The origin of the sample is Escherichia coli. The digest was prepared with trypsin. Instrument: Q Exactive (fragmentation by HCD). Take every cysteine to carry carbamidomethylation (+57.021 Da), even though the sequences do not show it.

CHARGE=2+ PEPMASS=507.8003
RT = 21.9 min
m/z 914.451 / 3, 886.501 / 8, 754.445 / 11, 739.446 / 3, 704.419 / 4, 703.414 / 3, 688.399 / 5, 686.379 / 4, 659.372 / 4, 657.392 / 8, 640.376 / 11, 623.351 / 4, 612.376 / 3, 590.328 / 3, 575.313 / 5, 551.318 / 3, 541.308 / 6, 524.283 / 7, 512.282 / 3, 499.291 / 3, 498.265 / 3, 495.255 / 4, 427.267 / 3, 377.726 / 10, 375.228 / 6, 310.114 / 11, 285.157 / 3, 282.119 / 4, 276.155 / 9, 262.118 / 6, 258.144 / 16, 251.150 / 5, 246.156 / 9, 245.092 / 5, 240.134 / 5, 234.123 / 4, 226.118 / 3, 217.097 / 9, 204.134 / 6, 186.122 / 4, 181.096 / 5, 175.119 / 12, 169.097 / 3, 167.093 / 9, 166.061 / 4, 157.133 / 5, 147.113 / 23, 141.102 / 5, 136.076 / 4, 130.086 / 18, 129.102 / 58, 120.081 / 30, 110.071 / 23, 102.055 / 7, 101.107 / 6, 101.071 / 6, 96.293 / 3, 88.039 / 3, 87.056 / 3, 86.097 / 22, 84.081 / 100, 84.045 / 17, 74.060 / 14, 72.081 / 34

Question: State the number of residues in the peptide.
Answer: 10 amino acid residues.

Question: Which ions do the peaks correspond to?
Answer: 72.081 imm V; 84.045 imm E-H2O; 84.081 imm K-NH3; 86.097 imm L/I; 87.056 imm N; 101.107 a1; 102.055 imm E; 129.102 y1-H2O; 130.086 y1-NH3; 147.113 y1; 169.097 b2-NH3; 186.122 b2; 226.118 b3-NH3; 258.144 y2-H2O; 276.155 y2; 285.157 int ANV; 375.228 y3; 377.726 y7-H2O 2+; 427.267 b5; 499.291 precursor-NH3 2+; 524.283 b6-NH3; 541.308 b6; 623.351 b7-NH3; 640.376 b7; 659.372 y6; 739.446 b8; 754.445 y7-H2O; 886.501 y9

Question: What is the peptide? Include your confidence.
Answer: KGGLANVVEK
Probability: 99%

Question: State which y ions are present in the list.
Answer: y1, y2, y3, y6 and y9.